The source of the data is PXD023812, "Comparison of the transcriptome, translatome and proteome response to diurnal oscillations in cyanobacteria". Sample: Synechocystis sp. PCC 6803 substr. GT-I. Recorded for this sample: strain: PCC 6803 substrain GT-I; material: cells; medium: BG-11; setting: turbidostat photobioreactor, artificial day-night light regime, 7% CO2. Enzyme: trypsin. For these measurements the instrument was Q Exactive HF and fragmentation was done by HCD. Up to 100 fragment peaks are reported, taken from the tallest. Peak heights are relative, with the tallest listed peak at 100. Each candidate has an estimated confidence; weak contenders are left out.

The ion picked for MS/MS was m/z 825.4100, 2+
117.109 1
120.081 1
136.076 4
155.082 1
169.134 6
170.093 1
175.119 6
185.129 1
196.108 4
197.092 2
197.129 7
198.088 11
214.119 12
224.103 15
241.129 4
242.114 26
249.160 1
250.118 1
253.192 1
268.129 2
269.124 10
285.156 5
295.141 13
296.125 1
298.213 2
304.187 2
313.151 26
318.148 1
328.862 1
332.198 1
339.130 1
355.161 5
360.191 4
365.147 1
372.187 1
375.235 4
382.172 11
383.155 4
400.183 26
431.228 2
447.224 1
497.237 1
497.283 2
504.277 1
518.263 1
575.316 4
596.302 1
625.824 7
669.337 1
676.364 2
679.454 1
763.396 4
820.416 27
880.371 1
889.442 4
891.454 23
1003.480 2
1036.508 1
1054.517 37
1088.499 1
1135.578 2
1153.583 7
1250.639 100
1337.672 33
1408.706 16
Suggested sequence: (+26.02)-NTASPVYAGSTAESLR, probability 85%; else anything else, probability 15%
PTMs: an acetaldehyde adduct on the N-terminus
Monoisotopic mass: 1648.8057 Da
Explained intensity: 86%
Backbone bonds with an ion: 13 of 15
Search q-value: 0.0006
Fragment annotation: 136.08 Y immonium | 169.13 internal PV-28 | 175.12 y1 | 197.13 internal PV | 214.12 a2 | 224.10 b2-18 | 242.11 b2 | 285.16 a3 | 295.14 b3-18 | 296.13 b3-17 | 313.15 b3 | 360.19 internal PVY | 372.19 a4 | 375.24 y3 | 382.17 b4-18 | 383.16 b4-17 | 400.18 b4 | 431.23 internal PVYA | 447.22 internal SPVY | 497.24 b5 | 504.28 y4 | 575.32 y5 | 596.30 b6 | 625.82 y12^2 | 669.34 y13^2 | 676.36 y6 | 763.40 y7 | 820.42 y8 | 891.45 y9 | 1036.51 y10-18 | 1054.52 y10 | 1135.58 y11-18 | 1153.58 y11 | 1250.64 y12 | 1337.67 y13 | 1408.71 y14